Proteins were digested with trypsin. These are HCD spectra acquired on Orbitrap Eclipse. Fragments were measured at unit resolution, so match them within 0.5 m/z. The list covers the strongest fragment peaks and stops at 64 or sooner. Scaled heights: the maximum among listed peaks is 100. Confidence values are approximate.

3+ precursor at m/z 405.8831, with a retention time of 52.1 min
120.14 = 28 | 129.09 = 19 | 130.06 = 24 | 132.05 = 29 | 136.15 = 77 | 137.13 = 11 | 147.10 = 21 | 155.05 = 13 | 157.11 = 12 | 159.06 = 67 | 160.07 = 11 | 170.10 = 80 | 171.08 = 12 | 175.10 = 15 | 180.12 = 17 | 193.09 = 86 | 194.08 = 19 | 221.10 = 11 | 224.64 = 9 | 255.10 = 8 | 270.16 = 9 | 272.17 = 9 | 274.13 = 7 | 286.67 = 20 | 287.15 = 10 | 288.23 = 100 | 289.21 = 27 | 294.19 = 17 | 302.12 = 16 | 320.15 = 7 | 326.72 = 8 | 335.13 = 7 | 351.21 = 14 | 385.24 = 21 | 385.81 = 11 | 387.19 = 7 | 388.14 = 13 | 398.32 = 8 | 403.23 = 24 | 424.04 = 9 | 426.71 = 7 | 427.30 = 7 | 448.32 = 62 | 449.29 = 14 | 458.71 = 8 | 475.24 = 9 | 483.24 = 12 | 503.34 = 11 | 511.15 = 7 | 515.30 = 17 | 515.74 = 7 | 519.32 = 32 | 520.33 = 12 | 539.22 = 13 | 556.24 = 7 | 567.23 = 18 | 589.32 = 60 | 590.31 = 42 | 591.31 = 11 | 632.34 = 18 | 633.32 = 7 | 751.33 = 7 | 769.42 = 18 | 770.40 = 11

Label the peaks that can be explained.
* 120.14 = imm(F)
* 129.09 = y1-H2O
* 130.06 = y1-NH3
* 147.10 = y1
* 159.06 = imm(W)
* 272.17 = a2
* 294.19 = y2
* 351.21 = y3
* 448.32 = y4
* 449.29 = y4 M+1
* 458.71 = y8^2+
* 515.30 = y9^2+
* 519.32 = y5
* 520.33 = y5 M+1
* 556.24 = a4
* 632.34 = y6
* 633.32 = y6 M+1
* 769.42 = y7
* 770.40 = y7 M+1

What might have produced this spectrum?
WLM(+15.99)HLAPGFK
Certainty: near certain, 99%
Not ruled out: n/a